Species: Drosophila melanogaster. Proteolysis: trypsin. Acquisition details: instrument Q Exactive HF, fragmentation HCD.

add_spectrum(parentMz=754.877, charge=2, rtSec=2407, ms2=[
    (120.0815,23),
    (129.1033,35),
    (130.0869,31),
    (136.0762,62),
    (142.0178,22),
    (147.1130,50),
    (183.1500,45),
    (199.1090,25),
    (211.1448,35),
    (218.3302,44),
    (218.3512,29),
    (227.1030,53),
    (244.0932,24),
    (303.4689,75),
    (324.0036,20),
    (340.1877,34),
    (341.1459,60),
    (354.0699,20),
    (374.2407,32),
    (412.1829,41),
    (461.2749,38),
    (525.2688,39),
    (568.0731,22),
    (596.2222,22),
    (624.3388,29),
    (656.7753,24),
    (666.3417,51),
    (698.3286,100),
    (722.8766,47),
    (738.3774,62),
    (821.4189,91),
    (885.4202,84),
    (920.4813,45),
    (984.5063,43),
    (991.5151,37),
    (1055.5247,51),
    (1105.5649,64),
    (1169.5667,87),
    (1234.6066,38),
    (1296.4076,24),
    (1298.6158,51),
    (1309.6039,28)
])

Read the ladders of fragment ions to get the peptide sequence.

The uncharged mass of the precursor at m/z 754.877 (2+) is 1507.739 Da.

For the y series, read from the C-terminus and start from water plus a proton (19.018):
y1 147.1130: +128.0952 = K
y3 374.2407: +227.1277 = possibly A + R, or L/I + N, or Q + V (order not shown)
y4 461.2749: +87.0342 = S
y6 738.3774: +277.1025 = possibly N + Y (order not shown)
y(n) 1055.5247: +317.1473 = residues not identified by this step
y(n) 1169.5667: +114.0420 = N
y(n) 1298.6158: +129.0491 = E
What remains between the final y ion and the whole peptide (MH+)? 210.13 = possibly L/I + P (order not shown)

b series (read from the N-terminus; start 1.007, a proton):
b2 211.1448: +210.1375 = possibly L/I + P (order not shown)
b3 340.1877: +129.0429 = E
b5 525.2688: +185.0811 = possibly A + N, or G + Q (order not shown)
b6 624.3388: +99.0700 = V
b8 885.4202: +261.0814 = possibly M(+15.99) + N (order not shown)

Across the two ladders, b 525.2688 to the complement of y 1055.5247: 71.04 = A
Across the two ladders, b 624.3388 to the complement of y 738.3774: 147.04 = M(+15.99)
Across the two ladders, b 885.4202 to the complement of y 738.3774: 114.04 = N
Across the two ladders, b 885.4202 to the complement of y 461.2749: 163.06 = Y

So far the sequence reads <210.1375>ENAVM[+15.9949]NYS<227.1277>K, with masses in place of the unread parts.

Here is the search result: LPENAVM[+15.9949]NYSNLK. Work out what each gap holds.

210.1375: LP, 210.137 by calculation
227.1277: NL, 227.127 by calculation
Calculated mass 1507.734 Da; observed 1507.739 Da.

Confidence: near certain
Assigned peaks:
129.1033,y1-H2O
130.0869,y1-NH3
136.0762,Imm-Y
147.1130,y1
183.1500,a2
199.1090,PE-CO internal
211.1448,b2
227.1030,PE internal
244.0932,EN internal
340.1877,b3
341.1459,PEN internal
374.2407,y3
412.1829,PENA internal
461.2749,y4
525.2688,b5
624.3388,b6
698.3286,y12++
722.8766,precursor-CH4SO++
738.3774,y6
821.4189,y7-CH4SO
885.4202,b8
920.4813,y8-CH4SO
1055.5247,y9
1105.5649,y10-CH4SO
1169.5667,y10
1234.6066,y11-CH4SO
1298.6158,y11